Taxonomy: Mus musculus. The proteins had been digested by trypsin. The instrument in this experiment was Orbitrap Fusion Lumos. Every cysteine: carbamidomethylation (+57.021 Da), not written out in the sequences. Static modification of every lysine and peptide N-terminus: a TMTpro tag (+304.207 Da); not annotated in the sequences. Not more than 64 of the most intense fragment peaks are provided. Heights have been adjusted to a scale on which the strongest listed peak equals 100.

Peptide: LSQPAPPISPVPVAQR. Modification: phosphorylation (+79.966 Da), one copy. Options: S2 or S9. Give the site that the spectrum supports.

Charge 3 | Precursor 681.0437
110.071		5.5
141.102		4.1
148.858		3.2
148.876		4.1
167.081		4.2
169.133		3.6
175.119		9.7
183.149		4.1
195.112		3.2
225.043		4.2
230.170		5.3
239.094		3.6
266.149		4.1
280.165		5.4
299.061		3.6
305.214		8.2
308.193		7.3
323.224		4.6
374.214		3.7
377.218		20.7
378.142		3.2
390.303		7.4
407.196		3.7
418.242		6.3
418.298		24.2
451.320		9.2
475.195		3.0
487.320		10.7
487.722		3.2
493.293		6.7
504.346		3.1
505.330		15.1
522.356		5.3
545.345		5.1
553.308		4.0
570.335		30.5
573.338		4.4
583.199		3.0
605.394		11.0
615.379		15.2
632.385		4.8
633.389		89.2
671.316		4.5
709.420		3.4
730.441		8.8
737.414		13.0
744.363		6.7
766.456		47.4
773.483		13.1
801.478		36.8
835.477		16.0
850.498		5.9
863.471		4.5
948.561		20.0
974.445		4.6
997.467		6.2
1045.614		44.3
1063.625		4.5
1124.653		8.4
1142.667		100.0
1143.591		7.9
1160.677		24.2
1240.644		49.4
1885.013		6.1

The modification is assigned to S9: LSQPAPPIS[Phospho]PVPVAQR. Compatible with b3 at 633.389, b5 at 801.478 and y11 at 1240.644: S9. Not compatible: S2.

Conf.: very high
Assignments: 175.119 = y1; 374.214 = y3; 570.335 = y5; 766.456 = y7; 1143.591 = y10; 1240.644 = y11; 418.298 = b1; 505.330 = b2; 633.389 = b3; 730.441 = b4; 801.478 = b5; 553.308 = y5-NH3; 835.477 = y8-H3PO4; 418.242 = y8-H3PO4^2; 948.561 = y9-H3PO4; 1045.614 = y10-H3PO4; 1142.667 = y11-H3PO4; 487.320 = b2-H2O; 615.379 = b3-H2O; 390.303 = a1; 605.394 = a3; 773.483 = a5; 195.112 = int. PP; 266.149 = int. PAP; 378.142 = int. PIS[Phospho]; 475.195 = int. PPIS[Phospho]; 671.316 = int. PPIS[Phospho]PV; 305.214 = tag ion